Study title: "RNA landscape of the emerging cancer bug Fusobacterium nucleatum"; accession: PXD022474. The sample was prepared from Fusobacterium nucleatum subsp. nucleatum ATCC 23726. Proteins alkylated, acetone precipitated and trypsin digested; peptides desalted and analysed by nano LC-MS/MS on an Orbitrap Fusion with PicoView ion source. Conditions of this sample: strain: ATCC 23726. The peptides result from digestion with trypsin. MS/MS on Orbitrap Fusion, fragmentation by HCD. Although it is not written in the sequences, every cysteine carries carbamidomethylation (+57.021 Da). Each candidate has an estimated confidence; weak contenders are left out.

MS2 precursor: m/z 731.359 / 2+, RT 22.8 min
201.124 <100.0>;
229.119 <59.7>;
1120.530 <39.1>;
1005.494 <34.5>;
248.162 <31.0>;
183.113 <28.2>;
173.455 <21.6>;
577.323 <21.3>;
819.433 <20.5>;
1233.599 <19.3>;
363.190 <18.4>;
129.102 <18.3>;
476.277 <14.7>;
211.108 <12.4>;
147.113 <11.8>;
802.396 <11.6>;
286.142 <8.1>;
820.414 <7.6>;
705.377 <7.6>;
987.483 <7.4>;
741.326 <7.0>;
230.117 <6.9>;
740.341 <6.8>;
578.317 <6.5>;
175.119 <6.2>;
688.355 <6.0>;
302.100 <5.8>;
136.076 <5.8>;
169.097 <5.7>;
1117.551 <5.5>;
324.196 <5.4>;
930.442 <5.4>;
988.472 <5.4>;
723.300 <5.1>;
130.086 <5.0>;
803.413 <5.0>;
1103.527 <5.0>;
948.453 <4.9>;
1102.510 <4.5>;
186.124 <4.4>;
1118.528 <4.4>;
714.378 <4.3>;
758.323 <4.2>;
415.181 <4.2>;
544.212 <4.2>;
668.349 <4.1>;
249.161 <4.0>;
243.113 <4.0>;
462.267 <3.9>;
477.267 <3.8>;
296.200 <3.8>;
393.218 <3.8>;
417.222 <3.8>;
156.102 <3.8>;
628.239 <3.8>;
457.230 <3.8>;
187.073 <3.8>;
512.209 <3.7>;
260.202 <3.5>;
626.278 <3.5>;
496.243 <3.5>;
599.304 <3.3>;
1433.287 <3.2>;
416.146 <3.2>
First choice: EVLDGENQTLN[+0.9840]TK (confidence 99%)
Molecular formula: C60H100N16O26
Theoretical neutral mass: 1460.6995 Da
Matched intensity: 72%
Backbone bonds with an ion: 11 of 12
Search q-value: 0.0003
Protein match: MORN repeat protein (HMPREF0397_0213, D5RAH8)
Stretches of unproven order: E1-V2
Ions assigned: y1-H2O = 129.102; y1-NH3 = 130.086; y1 = 147.113; GE internal = 187.073; a2 = 201.124; b2-H2O = 211.108; b2 = 229.119; NQ internal = 243.113; y2 = 248.162; LDG internal = 286.142; DGE internal = 302.100; b3-H2O = 324.196; y3 = 363.190; LDGE internal = 415.181; DGEN internal = 416.146; b4 = 457.230; y4 = 476.277; b5-H2O = 496.243; y5 = 577.323; y6-NH3 = 688.355; y6 = 705.377; y7-NH3 = 802.396; y7 = 819.433; y8-H2O = 930.442; y8 = 948.453; y9-H2O = 987.483; y9-NH3 = 988.472; y9 = 1005.494; y10-H2O = 1102.510; y10 = 1120.530; y11 = 1233.599